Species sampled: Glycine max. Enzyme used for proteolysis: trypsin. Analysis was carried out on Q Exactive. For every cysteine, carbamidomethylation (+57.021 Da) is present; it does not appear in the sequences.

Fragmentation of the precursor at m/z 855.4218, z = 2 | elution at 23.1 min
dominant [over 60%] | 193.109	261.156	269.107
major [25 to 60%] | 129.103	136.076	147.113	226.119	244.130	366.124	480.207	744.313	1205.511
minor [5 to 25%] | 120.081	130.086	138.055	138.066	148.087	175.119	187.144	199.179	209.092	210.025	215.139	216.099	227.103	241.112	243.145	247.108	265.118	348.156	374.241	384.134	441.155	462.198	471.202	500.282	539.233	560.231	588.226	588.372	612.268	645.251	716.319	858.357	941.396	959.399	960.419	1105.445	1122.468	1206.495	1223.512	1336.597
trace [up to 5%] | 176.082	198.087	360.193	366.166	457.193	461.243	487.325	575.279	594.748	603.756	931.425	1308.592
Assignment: HMDGFGVNTYTLINK
Probability: 99%
Lower-ranked matches: none close
Modified residues: none
Precursor mass error: +2.8 ppm
Explained intensity: 74%
Bonds covered: 13 of 14
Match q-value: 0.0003
Neutral mass: 1708.829 Da
Ions assigned:
120.081 immonium F
129.103 y1-H2O+
130.086 y1-NH3+
136.076 immonium Y
147.113 y1+
187.144 internal TL-CO
198.087 internal NT-H2O
215.139 internal TL
216.099 internal NT
241.112 a2+
243.145 y2-H2O+
244.130 y2-NH3+
247.108 internal TY-H2O
261.156 y2+
265.118 internal TY
269.107 b2+
348.156 internal TYT-H2O
366.124 b3-H2O+
366.166 internal TYT
374.241 y3+
384.134 b3+
441.155 b4+
471.202 b9-H2O++
480.207 b9++
487.325 y4+
560.231 a5+
588.226 b5+
588.372 y5+
645.251 b6+
716.319 a7+
744.313 b7+
858.357 b8+
941.396 b9-H2O+
959.399 b9+
1105.445 b10-NH3+
1122.468 b10+
1205.511 b11-H2O+
1206.495 b11-NH3+
1223.512 b11+
1336.597 b12+